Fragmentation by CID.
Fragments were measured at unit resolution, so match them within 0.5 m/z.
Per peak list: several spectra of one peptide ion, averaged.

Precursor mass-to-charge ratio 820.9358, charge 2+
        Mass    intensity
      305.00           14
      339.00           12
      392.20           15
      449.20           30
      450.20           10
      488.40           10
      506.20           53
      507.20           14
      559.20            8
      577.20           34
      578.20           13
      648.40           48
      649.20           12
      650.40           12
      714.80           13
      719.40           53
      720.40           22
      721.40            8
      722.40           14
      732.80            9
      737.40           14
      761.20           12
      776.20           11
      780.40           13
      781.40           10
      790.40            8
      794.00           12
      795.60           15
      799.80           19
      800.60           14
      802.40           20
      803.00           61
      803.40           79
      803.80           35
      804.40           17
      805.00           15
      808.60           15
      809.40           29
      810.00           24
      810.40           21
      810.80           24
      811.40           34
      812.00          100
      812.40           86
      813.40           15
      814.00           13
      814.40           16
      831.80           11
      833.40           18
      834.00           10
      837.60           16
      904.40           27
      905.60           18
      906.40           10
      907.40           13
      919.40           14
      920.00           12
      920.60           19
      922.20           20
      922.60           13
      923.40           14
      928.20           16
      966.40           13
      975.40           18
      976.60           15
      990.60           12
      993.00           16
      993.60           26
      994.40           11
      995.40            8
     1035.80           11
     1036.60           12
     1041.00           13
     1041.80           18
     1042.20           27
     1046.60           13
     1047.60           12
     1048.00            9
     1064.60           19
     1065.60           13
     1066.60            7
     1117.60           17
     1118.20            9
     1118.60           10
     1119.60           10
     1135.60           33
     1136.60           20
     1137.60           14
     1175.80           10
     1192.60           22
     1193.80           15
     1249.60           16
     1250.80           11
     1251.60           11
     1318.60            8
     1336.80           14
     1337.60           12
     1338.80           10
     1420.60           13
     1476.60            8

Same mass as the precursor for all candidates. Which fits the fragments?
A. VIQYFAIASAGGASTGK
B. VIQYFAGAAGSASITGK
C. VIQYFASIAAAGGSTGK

(C)

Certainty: 99%
Assignments:
ion	m/z
y4	392.20
y5	449.20
y5+i	450.20
y6	506.20
y6+i	507.20
y7	577.20
y7+i	578.20
y8	648.40
y15^2	714.80
y9	719.40
y9+i	720.40
b6	722.40
b7	809.40
precursor-H2O^2	812.00
y10-H2O	814.40
y11	919.40
y12	990.60
b9	993.60
b9+i	994.40
b10-H2O	1046.60
b10	1064.60
b10+i	1065.60
b11-H2O	1117.60
b11	1135.60
b11+i	1136.60
y13	1137.60
b12	1192.60
b13	1249.60
b14-H2O	1318.60